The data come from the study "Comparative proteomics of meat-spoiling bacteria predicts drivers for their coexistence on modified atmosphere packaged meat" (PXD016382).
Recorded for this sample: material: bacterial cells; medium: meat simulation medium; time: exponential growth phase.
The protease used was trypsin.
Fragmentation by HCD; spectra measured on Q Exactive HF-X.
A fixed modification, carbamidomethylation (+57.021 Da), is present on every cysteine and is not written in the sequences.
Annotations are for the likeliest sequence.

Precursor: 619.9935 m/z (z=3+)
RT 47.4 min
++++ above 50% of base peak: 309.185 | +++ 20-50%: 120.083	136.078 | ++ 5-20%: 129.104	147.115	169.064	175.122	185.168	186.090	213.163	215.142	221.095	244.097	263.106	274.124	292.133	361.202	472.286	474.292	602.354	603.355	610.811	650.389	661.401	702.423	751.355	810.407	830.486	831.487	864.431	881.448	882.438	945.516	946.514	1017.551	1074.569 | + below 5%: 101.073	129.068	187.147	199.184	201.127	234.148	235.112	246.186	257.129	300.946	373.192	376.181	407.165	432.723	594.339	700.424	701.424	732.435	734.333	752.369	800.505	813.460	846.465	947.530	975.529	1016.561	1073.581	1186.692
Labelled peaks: 147.12 is y1 +K | 234.15 is y2 +S | 594.34 is y5 +NFV | 810.41 is y7 +SE | 881.45 is y8 +A | 751.36 is b6 | 376.18 is b6++ | 864.43 is b7 +L | 432.72 is b7++ | 129.10 is y1-H2O | 101.07 is a1 | 120.08 is Imm-F
Proposed peptide: QEHNIELIASENFVSK
Reliability: 90%
Modified residues: none | Elemental formula: C81H128N22O28 | Calculated mass: 1856.9268 Da | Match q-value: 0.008 | Order taken from the database: Q1-E6, S10-E11, N12-V14